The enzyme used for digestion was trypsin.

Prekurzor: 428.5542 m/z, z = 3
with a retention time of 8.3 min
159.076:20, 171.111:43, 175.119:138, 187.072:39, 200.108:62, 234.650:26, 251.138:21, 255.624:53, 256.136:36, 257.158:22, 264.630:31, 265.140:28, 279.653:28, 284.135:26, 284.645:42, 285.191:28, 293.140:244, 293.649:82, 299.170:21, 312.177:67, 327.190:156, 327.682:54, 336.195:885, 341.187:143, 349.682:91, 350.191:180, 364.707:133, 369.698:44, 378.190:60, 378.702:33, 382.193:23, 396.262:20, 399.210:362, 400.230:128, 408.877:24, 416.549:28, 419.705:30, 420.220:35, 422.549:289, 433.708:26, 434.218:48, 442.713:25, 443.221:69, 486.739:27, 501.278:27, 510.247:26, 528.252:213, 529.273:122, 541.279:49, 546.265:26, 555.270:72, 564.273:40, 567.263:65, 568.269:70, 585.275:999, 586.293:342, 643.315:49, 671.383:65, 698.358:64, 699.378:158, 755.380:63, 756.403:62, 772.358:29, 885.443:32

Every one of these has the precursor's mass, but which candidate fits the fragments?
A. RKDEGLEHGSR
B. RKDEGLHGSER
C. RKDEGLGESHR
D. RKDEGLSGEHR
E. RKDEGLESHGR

C, that is, RKDEGLGESHR.

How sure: 99%
Fragment assignments:
175.12  y1
312.18  y2
399.21  y3
200.11  y3^2+
528.25  y4
264.63  y4^2+
585.28  y5
293.14  y5^2+
698.36  y6
349.68  y6^2+
755.38  y7
378.19  y7^2+
442.71  y8^2+
564.27  y10^2+
400.23  b3
529.27  b4
265.14  b4^2+
586.29  b5
293.65  b5^2+
699.38  b6
350.19  b6^2+
756.40  b7
378.70  b7^2+
885.44  b8
443.22  b8^2+
486.74  b9^2+
555.27  b10^2+
510.25  y4-H2O
255.62  y4-H2O^2+
567.26  y5-H2O
284.14  y5-H2O^2+
433.71  y8-H2O^2+
256.14  b4-H2O^2+
284.65  b5-H2O^2+
341.19  b6-H2O^2+
369.70  b7-H2O^2+
434.22  b8-H2O^2+
546.27  b10-H2O^2+
501.28  a4
671.38  a6
422.55  precursor-H2O^3+
159.08  internal EG-CO
171.11  internal GL
187.07  internal EG